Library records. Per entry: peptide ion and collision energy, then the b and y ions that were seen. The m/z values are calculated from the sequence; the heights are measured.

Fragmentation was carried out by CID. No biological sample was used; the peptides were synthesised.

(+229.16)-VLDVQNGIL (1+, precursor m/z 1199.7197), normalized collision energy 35
442.323/5 = b2
557.350/43 = b3
656.418/19 = b4
784.477/23 = b5
871.488/1 = y8
898.520/22 = b6
955.541/42 = b7
1068.625/100 = b8

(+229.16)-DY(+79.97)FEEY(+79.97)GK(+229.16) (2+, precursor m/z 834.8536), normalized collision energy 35
345.197/70 = b1
376.276/37 = y1
433.297/53 = y2
541.244/2 = y6(2+)
588.227/71 = b2
676.327/100 = y3
735.295/72 = b3
805.369/24 = y4
864.338/87 = b4
934.412/5 = y5
993.380/82 = b5
1081.480/81 = y6
1236.410/41 = b6
1293.432/23 = b7
1324.510/56 = y7

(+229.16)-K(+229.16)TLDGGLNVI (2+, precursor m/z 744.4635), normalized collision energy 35
345.213/3 = y3
458.297/64 = y4
487.308/2 = b5(2+)
515.319/6 = y5
572.340/19 = y6
587.428/5 = b1
629.382/69 = b8(2+)
678.916/100 = b9(2+)
687.367/14 = y7
688.476/15 = b2
801.560/5 = b3
901.499/1 = y9
916.587/19 = b4
973.608/2 = b5
1030.630/3 = b6
1143.714/5 = b7
1257.757/2 = b8

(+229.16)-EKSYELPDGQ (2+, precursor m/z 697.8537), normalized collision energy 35
416.178/80 = y4
487.308/5 = b2
490.269/5 = b6(2+)
518.751/10 = y9(2+)
529.262/20 = y5
596.308/5 = b8(2+)
624.819/60 = b9(2+)
658.304/20 = y6
866.446/15 = b5
979.530/100 = b6

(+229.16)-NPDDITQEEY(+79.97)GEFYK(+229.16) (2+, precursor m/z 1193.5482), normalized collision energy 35
344.213/14 = b1
376.276/14 = y1
441.266/3 = b2
539.339/17 = y2
556.293/48 = b3
671.320/100 = b4
686.407/25 = y3
687.297/8 = y8(2+)
751.326/1 = y9(2+)
784.404/32 = b5
815.450/6 = y4
872.472/24 = y5
885.452/17 = b6
973.419/2 = y13(2+)
1013.510/28 = b7
1021.945/10 = y14(2+)
1115.501/33 = y6
1142.553/26 = b8
1244.544/5 = y7
1271.595/16 = b9
1373.586/2 = y8
1514.625/8 = b10
1571.646/2 = b11
1602.693/42 = y10
1700.689/14 = b12
1715.777/56 = y11
1830.804/41 = y12
1847.757/7 = b13
1945.831/8 = y13

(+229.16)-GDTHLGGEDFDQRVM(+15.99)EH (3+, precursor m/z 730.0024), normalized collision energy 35
320.666/10 = b4(2+)
377.208/5 = b5(2+)
402.219/38 = b2
405.719/10 = b6(2+)
408.195/19 = y6(2+)
434.230/10 = b7(2+)
498.751/19 = b8(2+)
503.266/14 = b3
531.223/10 = y4
539.243/19 = y8(2+)
556.265/52 = b9(2+)
596.756/5 = y9(2+)
629.799/19 = b10(2+)
640.325/43 = b4
661.278/10 = y10(2+)
687.324/95 = y5
689.788/5 = y11(2+)
718.299/29 = y12(2+)
751.341/24 = b12(2+)
753.409/10 = b5
774.841/19 = y13(2+)
810.431/5 = b6
815.383/29 = y6
829.392/24 = b13(2+)
878.926/33 = b14(2+)
893.894/29 = y15(2+)
930.410/10 = y7
952.444/33 = b15(2+)
996.495/5 = b8
1016.965/100 = b16(2+)
1077.478/5 = y8
1111.522/14 = b9
1373.617/14 = b11
1435.591/5 = y12

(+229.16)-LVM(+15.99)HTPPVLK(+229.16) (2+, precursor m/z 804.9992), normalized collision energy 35
343.254/8 = b1
376.276/17 = y1
414.236/3 = b5(2+)
442.323/10 = b2
489.360/8 = y2
584.341/1 = y8(2+)
588.428/2 = y3
589.358/6 = b3
617.365/2 = b9(2+)
633.876/2 = y9(2+)
685.481/7 = y4
726.417/21 = b4
782.534/100 = y5
827.465/25 = b5
883.581/14 = y6
1020.640/11 = y7
1021.570/5 = b7
1120.639/4 = b8
1167.676/6 = y8
1233.723/9 = b9
1266.744/3 = y9